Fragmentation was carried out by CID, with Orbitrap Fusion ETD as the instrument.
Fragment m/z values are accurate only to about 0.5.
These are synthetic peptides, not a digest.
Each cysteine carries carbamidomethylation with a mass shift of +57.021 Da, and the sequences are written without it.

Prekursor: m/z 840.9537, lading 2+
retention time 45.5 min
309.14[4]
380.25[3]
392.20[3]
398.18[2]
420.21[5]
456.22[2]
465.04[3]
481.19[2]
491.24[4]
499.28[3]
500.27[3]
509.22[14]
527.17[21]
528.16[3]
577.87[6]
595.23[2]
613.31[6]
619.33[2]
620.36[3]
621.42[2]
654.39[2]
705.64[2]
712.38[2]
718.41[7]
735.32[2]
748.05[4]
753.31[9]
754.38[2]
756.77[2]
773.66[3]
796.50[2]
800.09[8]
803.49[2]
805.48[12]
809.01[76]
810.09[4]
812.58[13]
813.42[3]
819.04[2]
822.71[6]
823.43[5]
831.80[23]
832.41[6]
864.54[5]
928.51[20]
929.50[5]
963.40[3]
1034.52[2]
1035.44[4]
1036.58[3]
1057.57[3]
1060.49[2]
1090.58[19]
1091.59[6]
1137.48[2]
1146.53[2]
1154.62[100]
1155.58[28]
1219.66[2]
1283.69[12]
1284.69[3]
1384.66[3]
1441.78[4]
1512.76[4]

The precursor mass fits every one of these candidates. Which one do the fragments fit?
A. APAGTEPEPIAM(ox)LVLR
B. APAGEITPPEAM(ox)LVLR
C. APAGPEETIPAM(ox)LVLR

A
Matched b and y ions stand at 19 for A, 9 for B and 12 for C.

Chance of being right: 0.99
Assignments: y6 at 718.41, y8 at 928.51, y9 at 1057.57, y10 at 1154.62, y10 2+ at 577.87, y11 at 1283.69, y12 at 1384.66, y13 at 1441.78, y14 at 1512.76, y15 2+ at 805.48, b5 at 398.18, b6 at 527.17, b8 at 753.31, b10 at 963.40, b11 at 1034.52, b5-H2O at 380.25, b6-H2O at 509.22, b8-H2O at 735.32, a6 at 499.28, precursor-H2O 2+ at 831.80, b6 isotope at 528.16, b8 isotope at 754.38, y8 isotope at 929.50, y10 isotope at 1155.58, y11 isotope at 1284.69